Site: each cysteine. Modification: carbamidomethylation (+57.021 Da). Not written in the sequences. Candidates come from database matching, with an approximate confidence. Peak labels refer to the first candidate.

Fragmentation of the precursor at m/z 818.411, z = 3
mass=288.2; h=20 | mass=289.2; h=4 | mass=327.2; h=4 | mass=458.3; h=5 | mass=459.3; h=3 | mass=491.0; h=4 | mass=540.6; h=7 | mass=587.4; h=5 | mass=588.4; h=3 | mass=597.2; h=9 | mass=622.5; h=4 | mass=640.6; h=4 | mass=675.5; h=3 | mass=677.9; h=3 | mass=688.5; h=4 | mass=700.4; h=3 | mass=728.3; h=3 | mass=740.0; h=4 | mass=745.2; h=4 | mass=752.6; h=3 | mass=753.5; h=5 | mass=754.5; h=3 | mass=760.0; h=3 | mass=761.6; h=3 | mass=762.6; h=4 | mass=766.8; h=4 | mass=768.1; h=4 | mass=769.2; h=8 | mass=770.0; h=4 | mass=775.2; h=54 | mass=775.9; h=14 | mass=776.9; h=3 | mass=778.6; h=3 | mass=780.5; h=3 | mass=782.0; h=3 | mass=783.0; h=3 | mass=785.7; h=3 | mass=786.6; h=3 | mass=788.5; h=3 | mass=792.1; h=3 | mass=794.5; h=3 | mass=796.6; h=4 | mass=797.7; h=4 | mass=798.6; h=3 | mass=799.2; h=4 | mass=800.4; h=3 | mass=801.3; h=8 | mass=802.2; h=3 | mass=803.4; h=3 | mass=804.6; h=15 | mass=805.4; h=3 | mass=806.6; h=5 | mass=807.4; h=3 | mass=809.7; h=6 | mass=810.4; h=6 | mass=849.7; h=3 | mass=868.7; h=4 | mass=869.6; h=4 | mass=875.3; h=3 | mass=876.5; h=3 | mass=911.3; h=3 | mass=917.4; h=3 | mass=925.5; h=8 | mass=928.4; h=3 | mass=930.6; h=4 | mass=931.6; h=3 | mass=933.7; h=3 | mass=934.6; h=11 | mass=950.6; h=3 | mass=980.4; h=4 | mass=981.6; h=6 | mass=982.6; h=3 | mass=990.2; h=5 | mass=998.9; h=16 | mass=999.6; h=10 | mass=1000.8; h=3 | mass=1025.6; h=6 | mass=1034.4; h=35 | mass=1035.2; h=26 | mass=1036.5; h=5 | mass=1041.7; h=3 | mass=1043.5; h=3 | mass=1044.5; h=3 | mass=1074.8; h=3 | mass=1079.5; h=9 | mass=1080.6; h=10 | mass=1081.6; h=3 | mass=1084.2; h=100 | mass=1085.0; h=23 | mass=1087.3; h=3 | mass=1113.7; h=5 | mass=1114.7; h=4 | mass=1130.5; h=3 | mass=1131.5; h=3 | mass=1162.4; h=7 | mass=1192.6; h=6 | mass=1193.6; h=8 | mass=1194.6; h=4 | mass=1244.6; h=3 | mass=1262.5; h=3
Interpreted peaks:
288.2 y2 +RL
458.3 y4 +AV
587.4 y5 +E
700.4 y6 +L
930.6 y8 +DD
327.2 b4
980.4 b11
1079.5 b12 +V
1192.6 b13 +I
998.9 b20++
1034.4 b21++ +A
597.2 b13++ or a8
Possible identities:
- TGPAGSGPQNLVISDEDDLEAVRL: 0.90
Chemical formula: C103H169N29O40 | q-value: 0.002 | Protein match: FRAS1-related extracellular matrix protein 2 (FREM2, Q5SZK8) | Measured neutral mass: 2452.211 Da

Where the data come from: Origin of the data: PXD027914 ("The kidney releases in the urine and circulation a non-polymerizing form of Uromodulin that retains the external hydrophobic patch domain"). Species: Homo sapiens. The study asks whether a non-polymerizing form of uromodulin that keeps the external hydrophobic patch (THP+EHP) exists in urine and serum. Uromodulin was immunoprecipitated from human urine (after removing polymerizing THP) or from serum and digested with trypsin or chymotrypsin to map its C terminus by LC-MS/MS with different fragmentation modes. The sample: method: Orbitrap Fusion Lumos, chymotrypsin digest, CID. Digestion: chymotrypsin. Fragmentation type: CID. Fragment tolerance: 0.5 m/z.